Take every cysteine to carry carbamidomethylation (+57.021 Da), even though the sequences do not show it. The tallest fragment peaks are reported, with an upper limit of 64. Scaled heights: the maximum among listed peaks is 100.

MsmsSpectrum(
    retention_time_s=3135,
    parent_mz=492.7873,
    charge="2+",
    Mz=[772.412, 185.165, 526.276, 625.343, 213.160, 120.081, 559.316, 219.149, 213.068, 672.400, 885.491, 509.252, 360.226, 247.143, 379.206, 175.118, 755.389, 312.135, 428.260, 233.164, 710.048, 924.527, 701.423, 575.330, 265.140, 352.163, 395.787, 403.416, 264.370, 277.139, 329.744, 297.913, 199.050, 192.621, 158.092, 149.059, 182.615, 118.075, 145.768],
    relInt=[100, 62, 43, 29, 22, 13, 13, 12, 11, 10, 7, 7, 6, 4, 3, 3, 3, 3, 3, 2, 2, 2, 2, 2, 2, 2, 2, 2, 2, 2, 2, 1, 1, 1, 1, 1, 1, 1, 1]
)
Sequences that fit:
* VIFVFGFR (confidence 99%)
Elemental formula: C51H73N11O9
Precursor error: +0.8 ppm
Share of listed intensity explained: 82%
Protein: Small ribosomal subunit protein eS24 (RPS24, P62847)
Neutral mass: 983.560 Da
Order not shown by the fragments: G6-F7
Identified fragments: y6+ at 772.41 | a2+ at 185.17 | y4+ at 526.28 | y5+ at 625.34 | b2+ at 213.16 | imm. F at 120.08 | FV-CO internal at 219.15 | y7+ at 885.49 | y4-NH3+ at 509.25 | b3+ at 360.23 | FV internal at 247.14 | y3+ at 379.21 | y1+ at 175.12 | y6-NH3+ at 755.39 | FGF internal at 352.16 | y1-NH3+ at 158.09

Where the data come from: Sample organism: Homo sapiens. Fragmented using HCD.